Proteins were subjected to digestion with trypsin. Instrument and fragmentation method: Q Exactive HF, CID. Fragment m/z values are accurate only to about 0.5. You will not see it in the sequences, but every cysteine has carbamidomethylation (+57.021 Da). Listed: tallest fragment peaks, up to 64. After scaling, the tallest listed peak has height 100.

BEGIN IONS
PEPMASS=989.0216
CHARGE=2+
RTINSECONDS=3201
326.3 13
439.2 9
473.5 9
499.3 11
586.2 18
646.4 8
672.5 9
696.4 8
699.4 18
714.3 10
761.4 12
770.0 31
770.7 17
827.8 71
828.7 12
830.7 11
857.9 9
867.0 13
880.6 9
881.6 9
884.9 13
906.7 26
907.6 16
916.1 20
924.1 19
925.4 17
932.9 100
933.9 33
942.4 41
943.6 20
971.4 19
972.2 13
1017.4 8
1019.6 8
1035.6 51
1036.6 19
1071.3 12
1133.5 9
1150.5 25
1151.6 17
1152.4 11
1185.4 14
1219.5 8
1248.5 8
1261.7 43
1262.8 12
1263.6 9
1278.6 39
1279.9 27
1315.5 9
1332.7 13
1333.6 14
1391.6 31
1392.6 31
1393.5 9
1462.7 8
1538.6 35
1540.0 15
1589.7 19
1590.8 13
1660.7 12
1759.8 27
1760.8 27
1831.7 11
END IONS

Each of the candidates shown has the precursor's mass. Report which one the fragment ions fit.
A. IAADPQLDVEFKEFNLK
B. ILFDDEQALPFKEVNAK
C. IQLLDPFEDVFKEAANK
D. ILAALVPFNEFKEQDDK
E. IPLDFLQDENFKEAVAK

E
Ion matches (b and y): 3 for A, 4 for B, 6 for C, 4 for D and 23 for E.

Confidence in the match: very strong, 99%
Fragment assignments: b4 (439.2) | y5-H2O (499.3) | b5 (586.2) | y12(2+) (696.4) | b6 (699.4) | y13(2+) (770.0) | y14(2+) (827.8) | b15(2+) (880.6) | b16(2+) (916.1) | y16(2+) (932.9) | b8 (942.4) | b8 isotope (943.6) | y9-H2O (1017.4) | y9 (1035.6) | y9 isotope (1036.6) | b9 (1071.3) | y10-NH3 (1133.5) | y10 (1150.5) | y10 isotope (1151.6) | b10 (1185.4) | y11 (1278.6) | b11-NH3 (1315.5) | b11 (1332.7) | y12 (1391.6) | y12 isotope (1392.6) | y13 (1538.6) | b13 (1589.7) | b13 isotope (1590.8) | b14 (1660.7) | b15 (1759.8) | b15 isotope (1760.8)